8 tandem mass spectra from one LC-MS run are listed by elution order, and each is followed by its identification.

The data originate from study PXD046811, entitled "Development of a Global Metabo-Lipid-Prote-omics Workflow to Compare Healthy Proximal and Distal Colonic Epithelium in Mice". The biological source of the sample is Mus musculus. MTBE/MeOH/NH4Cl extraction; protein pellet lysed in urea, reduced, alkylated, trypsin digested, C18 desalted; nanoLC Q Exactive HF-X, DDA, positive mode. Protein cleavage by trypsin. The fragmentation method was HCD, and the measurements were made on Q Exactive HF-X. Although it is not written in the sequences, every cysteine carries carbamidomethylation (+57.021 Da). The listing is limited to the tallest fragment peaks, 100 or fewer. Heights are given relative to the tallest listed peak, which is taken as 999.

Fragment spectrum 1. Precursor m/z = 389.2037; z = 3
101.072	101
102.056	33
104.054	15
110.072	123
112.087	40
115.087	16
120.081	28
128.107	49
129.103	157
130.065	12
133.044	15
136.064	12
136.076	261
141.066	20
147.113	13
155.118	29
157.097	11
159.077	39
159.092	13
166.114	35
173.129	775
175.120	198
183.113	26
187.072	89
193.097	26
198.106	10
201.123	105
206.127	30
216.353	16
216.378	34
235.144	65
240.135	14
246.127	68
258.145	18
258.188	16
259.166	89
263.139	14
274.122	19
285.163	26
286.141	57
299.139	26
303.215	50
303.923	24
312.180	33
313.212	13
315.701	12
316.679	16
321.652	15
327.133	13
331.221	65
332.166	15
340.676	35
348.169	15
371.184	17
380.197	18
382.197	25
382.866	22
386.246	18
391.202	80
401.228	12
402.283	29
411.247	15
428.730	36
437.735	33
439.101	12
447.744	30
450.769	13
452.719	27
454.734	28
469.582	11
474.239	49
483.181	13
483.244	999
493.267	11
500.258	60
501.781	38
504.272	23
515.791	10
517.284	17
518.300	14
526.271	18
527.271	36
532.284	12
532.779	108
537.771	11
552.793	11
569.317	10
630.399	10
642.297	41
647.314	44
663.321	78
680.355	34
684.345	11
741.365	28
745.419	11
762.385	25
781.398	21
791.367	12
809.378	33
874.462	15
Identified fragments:
y1 +R 175.120
y2 +R 331.221
y2^2 166.114
y4 +GE 517.284
y5 +Y 680.355
y5^2 340.676
y7^2 +EV 454.734
y8^2 +G 483.244
y9^2 +V 532.779
b2 +TV 201.123
b3 +G 258.145
y2-H2O 313.212
y4-NH3 500.258
y5-NH3 663.321
y5-NH3^2 332.166
y6-NH3 762.385
y8-H2O^2 474.239
b2-H2O 183.113
b3-H2O 240.135
a2 173.129
int. VG-CO 129.103
int. VG 157.097
int. GE-CO 159.077
int. GE 187.072
int. VY-CO 235.144
int. VY 263.139
int. VGE 286.141
imm E 102.056
imm R-NH3 112.087
imm Y 136.076
Plausible peptides:
1. TVGEVYGERR [very high]

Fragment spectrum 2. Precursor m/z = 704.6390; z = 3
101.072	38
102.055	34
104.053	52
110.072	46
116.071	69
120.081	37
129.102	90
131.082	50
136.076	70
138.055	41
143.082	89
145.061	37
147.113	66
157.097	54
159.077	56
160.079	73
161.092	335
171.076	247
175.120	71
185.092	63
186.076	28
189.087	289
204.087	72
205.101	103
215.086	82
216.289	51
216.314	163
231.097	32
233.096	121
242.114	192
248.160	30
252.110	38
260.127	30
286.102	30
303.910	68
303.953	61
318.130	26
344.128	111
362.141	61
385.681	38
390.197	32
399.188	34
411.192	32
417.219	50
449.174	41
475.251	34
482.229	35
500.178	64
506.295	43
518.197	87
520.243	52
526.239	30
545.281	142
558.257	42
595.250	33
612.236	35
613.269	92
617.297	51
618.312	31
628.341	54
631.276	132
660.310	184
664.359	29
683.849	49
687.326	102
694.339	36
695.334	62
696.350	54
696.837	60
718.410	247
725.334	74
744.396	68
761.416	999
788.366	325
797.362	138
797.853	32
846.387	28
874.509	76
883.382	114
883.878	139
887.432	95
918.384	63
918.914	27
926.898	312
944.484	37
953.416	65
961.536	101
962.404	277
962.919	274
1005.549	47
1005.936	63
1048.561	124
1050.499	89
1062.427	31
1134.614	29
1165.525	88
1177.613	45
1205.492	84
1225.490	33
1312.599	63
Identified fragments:
y1 +R 175.120
y3 +NQ 417.219
y4 +Q 545.281
y5 +D 660.310
y6 +Q 788.366
y7 +V 887.432
y8 +Y 1050.499
y9 +D 1165.525
y10 +F 1312.599
y11^2 +H 725.334
y13^2 +GS 797.362
y15^2 +GD 883.382
y16^2 +S 926.898
y17^2 +A 962.404
y18^2 +S 1005.936
b2 +TS 189.087
b3 +A 260.127
b11 1062.427
b12 +Y 1225.490
y6-H2O^2 385.681
y16-NH3^2 918.384
y17-H2O^2 953.416
b2-H2O 171.076
b3-H2O 242.114
a2 161.092
imm Q 101.072
imm H 110.072
imm F 120.081
imm Y 136.076
y15^2 iso1 883.878
Plausible peptides:
1. TSASGDGSHFDYVQDQNQR [very high]

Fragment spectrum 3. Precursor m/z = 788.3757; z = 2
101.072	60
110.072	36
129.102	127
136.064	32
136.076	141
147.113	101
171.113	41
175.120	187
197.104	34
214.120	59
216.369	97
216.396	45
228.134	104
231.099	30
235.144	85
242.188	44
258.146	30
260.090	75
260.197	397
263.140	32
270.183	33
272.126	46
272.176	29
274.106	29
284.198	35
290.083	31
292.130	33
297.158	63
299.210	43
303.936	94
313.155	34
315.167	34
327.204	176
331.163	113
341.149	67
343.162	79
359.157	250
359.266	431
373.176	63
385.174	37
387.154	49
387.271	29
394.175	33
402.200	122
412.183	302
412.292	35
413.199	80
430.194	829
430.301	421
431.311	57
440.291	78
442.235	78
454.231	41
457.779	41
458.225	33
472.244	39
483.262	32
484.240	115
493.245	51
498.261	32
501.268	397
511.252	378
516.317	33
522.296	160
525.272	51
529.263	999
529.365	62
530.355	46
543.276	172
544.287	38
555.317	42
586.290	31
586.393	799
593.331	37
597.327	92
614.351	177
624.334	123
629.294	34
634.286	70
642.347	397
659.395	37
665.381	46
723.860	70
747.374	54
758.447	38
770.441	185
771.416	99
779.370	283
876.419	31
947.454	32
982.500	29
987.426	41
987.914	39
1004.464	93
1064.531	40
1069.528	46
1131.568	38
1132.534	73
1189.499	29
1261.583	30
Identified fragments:
y1 +R 175.120
y3 +VI 387.271
y4 +E 516.317
y6 +IE 758.447
y7^2 +R 457.779
y8^2 +E 522.296
y11^2 +QCD 723.860
b9 1189.499
precursor-H2O^2 779.370
imm Q 101.072
Plausible peptides:
1. EQCDERIEEVIR [high]

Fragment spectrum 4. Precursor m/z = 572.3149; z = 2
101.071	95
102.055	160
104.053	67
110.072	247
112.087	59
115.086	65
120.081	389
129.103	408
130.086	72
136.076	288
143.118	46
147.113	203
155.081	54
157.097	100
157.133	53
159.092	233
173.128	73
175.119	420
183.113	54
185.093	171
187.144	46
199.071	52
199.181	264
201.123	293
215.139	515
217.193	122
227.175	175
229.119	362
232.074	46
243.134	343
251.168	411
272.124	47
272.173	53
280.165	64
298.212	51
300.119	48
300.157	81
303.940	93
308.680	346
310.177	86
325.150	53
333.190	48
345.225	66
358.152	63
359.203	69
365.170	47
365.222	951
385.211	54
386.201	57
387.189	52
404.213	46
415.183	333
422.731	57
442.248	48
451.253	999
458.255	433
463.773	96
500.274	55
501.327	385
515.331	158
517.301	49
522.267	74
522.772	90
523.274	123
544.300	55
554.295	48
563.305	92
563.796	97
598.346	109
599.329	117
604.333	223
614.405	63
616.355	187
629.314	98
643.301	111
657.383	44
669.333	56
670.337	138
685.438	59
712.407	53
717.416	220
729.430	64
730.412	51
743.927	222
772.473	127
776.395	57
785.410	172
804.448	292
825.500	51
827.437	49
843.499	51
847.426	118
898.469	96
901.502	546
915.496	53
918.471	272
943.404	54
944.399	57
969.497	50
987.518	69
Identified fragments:
y1 +K 147.113
y3 +QE 404.213
y4 +I 517.301
y5 +S 604.333
y6 +L 717.416
y7 +S 804.448
y8 +P 901.502
y8^2 451.253
b2 +LE 243.134
y1-H2O 129.103
y1-NH3 130.086
y3-H2O 386.201
y3-NH3 387.189
y4-NH3 500.274
y8-H2O^2 442.248
a2 215.139
int. PSLS 385.211
imm Q 101.071
imm E 102.055
Plausible peptides:
1. LEPSLSIQEK [very high]

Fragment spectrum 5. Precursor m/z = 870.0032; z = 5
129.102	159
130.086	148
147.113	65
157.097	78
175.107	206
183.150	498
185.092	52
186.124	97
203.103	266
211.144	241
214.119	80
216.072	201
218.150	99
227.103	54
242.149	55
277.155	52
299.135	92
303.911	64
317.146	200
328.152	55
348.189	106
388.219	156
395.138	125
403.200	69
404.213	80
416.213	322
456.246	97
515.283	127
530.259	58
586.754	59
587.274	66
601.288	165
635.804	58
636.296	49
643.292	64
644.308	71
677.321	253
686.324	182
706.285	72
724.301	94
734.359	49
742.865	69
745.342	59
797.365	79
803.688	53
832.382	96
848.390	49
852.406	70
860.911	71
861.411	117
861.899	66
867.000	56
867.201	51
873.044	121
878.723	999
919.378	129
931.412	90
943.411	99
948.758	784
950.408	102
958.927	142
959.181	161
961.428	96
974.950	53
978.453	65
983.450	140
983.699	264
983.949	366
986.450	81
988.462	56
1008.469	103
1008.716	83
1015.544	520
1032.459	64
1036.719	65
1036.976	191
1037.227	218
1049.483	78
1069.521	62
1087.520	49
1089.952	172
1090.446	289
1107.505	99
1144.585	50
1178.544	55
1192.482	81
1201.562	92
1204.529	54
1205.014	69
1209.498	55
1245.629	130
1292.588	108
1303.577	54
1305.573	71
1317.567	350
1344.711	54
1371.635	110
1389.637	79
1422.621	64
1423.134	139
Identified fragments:
y1 +K 147.113
y2 +A 218.150
y4 +GE 404.213
y8 832.382
y9 +E 961.428
y16^2 919.378
y19^2 +PED 1089.952
y21^2 +TK 1204.529
y23^2 +PE 1317.567
y23^3 878.723
y25^2 +PI 1422.621
y25^3 948.758
y26^3 +I 986.450
b2 +TT 203.103
b3 +N 317.146
b4 +V 416.213
b5 +V 515.283
b11 1201.562
b11^2 601.288
b13 +ST 1389.637
y1-H2O 129.102
y1-NH3 130.086
y9-H2O 943.411
b2-H2O 185.092
b3-H2O 299.135
b12-H2O^2 635.804
b12-NH3^2 636.296
b13-H2O 1371.635
b13-H2O^2 686.324
b14-H2O^2 742.865
a2 175.107
a4 388.219
int. IP-CO 183.150
int. NV-CO 186.124
int. IP 211.144
int. NV 214.119
int. PE 227.103
int. PET 328.152
int. PETK 456.246
y19^2 iso1 1090.446
y25^2 iso1 1423.134
Plausible peptides:
1. TTNVVEENKDASTIPIPETKPEDVKDECNMENAENGEAK [high]

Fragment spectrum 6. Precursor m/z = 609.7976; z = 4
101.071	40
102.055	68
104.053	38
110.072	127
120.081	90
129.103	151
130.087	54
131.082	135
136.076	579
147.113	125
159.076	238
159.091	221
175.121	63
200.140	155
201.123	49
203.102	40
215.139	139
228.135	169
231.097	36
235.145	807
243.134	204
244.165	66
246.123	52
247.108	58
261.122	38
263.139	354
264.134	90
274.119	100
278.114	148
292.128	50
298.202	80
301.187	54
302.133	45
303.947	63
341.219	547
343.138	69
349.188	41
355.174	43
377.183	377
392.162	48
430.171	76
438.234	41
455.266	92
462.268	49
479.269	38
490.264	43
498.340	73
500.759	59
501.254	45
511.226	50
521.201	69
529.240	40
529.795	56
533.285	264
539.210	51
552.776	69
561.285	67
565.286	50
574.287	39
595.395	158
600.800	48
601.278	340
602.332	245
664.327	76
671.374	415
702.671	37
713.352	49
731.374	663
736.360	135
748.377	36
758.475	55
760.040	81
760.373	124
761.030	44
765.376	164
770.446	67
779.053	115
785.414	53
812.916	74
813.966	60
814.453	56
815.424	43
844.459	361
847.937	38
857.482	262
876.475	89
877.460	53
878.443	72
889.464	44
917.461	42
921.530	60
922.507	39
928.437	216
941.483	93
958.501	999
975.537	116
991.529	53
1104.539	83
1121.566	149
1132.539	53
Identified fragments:
y1 +R 175.121
y4 +PLL 498.340
y5 +P 595.395
y5^2 298.202
y7 +YY 921.530
y8^2 +H 529.795
y16^3 702.671
y17^3 +T 736.360
y18^3 +A 760.040
y19^3 +G 779.053
b2 +TG 159.076
a2 131.082
imm Q 101.071
imm H 110.072
imm Y 136.076
imm W 159.091
y18^3 iso1 760.373
Plausible peptides:
1. TGATCDHWQLHAHYYPPLLR [high]

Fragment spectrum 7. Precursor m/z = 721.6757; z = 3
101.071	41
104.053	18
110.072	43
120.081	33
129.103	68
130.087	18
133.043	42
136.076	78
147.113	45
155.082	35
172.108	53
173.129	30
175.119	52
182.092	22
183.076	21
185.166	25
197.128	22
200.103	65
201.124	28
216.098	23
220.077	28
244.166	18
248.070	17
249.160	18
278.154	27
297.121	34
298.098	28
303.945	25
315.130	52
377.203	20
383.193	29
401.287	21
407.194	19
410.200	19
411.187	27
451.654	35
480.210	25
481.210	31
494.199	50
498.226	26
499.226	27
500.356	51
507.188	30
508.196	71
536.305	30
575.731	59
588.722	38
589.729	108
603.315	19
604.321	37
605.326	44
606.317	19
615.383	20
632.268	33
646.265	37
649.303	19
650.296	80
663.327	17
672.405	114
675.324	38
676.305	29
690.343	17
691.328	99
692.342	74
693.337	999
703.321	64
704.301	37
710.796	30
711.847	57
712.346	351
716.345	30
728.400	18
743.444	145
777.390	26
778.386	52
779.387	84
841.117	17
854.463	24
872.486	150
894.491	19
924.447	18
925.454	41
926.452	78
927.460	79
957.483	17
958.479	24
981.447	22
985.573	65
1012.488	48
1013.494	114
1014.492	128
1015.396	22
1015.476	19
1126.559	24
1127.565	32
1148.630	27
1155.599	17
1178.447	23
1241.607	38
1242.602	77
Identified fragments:
y1 +R 175.119
y3 +IL 401.287
y4 +V 500.356
y5 +D 615.383
y6 +G 672.405
y7 +A 743.444
y8 +E 872.486
y9 +L 985.573
y10 +Y 1148.630
y13^2 +HGL 728.400
y16^2 +CYH 958.479
b2 +CS 248.070
b7^2 451.654
b8 +L 1015.396
b8^2 508.196
b9 +Y 1178.447
b9^2 589.729
b10^2 +L 646.265
b11^2 +E 710.796
y8-H2O 854.463
a1 133.043
a2 220.077
imm H 110.072
imm Y 136.076
Plausible peptides:
1. CSCYHHGLYLEAGDVILR [very high]

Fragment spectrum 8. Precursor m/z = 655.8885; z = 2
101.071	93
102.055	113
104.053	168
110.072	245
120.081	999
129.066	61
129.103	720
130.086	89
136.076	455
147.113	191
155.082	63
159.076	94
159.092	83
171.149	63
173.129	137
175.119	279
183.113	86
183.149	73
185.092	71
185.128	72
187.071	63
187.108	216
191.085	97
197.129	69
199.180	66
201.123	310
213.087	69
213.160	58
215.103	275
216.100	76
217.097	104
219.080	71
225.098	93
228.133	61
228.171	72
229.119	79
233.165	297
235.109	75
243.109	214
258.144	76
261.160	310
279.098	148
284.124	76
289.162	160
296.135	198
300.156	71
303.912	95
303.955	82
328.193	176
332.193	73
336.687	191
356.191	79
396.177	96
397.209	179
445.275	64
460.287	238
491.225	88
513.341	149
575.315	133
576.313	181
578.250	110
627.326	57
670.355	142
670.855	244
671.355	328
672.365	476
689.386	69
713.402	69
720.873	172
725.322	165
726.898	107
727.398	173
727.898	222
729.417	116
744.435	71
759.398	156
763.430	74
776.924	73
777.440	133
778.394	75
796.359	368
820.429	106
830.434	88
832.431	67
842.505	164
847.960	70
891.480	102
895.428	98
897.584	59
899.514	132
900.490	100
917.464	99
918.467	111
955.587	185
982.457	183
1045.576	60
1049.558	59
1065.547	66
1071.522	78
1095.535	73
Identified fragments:
y1 +K 147.113
y5 513.341
y7 +SE 729.417
y8 +L 842.505
y9 +L 955.587
b2 +AG 129.066
b3 +N 243.109
b4 +I 356.191
y1-H2O 129.103
y1-NH3 130.086
b3-H2O 225.098
a2 101.071
imm E 102.055
Plausible peptides:
1. AGNILLSEPGLVK [high]
Probable co-eluting peptide: KVTSVVFHPSQELVFSASPDATIR, charge 4, m/z 654.60; its peaks: y1 175.119, b2 228.171, y4 460.287, y5 575.315, y6 672.365, y7 759.398, y8 830.434, y9 917.464